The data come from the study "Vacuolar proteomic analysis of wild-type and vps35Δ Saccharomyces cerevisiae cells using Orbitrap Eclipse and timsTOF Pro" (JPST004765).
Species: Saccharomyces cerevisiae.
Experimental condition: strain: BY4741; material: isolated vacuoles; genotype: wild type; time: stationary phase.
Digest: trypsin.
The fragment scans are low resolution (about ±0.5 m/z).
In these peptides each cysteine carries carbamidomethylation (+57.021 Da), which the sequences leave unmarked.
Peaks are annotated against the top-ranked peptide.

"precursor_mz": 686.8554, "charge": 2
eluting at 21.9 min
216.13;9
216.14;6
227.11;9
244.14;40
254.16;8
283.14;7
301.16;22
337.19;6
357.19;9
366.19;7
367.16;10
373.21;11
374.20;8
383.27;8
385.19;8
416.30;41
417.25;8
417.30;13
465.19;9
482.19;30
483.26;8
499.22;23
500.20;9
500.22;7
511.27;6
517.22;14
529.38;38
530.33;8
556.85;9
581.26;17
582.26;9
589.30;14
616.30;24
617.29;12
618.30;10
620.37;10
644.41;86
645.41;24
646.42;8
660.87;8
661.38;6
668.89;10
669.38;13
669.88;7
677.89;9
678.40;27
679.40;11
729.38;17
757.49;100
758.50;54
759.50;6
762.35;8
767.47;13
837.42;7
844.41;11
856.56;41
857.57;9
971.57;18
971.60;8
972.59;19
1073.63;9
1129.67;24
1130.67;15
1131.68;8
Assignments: 216.13 = a2, 227.11 = b2-NH3, 244.14 = b2, 283.14 = b3-H2O, 301.16 = b3, 385.19 = b4-NH3, 416.30 = y4, 417.25 = y4 isotope, 499.22 = b5-H2O, 511.27 = y5-H2O, 517.22 = b5, 529.38 = y5, 530.33 = y5 isotope, 616.30 = b6, 617.29 = b6 isotope, 644.41 = y6, 645.41 = y6 isotope, 677.89 = precursor-H2O 2+, 729.38 = b7, 757.49 = y7, 758.50 = y7 isotope, 844.41 = b8, 856.56 = y8, 857.57 = y8 isotope, 971.57 = y9, 1129.67 = y11, 1130.67 = y11 isotope
Shortlist: {"DQGTDVIDILAGR": "99%"}
Calculated monoisotopic mass: 1371.6994 Da
Backbone bonds with an ion: 8 of 12
From protein: Vacuolar protein sorting-associated protein 1 (VPS1, P21576)
Location: 253-265
Species: Saccharomyces cerevisiae
Neutral mass: 1371.696 Da